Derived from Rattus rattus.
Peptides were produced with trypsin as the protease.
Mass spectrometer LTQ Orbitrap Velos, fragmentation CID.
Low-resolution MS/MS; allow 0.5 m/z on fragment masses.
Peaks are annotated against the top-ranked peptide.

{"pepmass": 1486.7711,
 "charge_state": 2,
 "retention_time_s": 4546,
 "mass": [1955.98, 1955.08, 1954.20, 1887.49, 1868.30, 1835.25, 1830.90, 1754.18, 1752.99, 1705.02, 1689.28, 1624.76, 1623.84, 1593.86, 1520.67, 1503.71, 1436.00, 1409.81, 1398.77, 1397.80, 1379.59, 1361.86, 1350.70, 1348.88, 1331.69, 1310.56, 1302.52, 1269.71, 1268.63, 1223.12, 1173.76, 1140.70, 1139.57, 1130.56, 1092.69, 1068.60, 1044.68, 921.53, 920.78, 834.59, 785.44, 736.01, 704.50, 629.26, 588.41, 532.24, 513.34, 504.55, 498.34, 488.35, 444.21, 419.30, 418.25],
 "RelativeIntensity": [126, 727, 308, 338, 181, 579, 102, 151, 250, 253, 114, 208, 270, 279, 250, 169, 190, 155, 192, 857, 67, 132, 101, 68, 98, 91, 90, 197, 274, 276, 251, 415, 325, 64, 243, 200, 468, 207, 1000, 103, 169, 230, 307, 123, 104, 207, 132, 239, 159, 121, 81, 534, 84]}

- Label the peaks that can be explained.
  588.41: y5, 834.59: y7, 1068.60: y9, 1139.57: y10, 1268.63: y11, 1397.80: y12, 1623.84: y14, 1752.99: y15, 1954.20: y17, 419.30: b1, 532.24: b2, 629.26: b3, 920.78: b5, 1705.02: b12, 513.34: y4-H2O, 1379.59: y12-H2O, 1331.69: b9-H2O, 504.55: a2, 1269.71: y11 isotope, 1398.77: y12 isotope, 1624.76: y14 isotope, 1754.18: y15 isotope

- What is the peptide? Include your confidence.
  (itraq8)-NLPQYVSNELLEEAFSVFGQVER
Probability correct: 0.99

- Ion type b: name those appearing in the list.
  b1, b2, b3, b5 and b12.

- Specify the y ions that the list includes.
  y5, y7, y9, y10, y11, y12, y14, y15 and y17.

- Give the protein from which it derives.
  Non-POU domain-containing octamer-binding protein (Nono, Q5FVM4, Rattus norvegicus), residues 159 to 181.

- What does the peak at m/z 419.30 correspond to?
  m/z 419.30, ion b1, the first residue (N), charge 1+.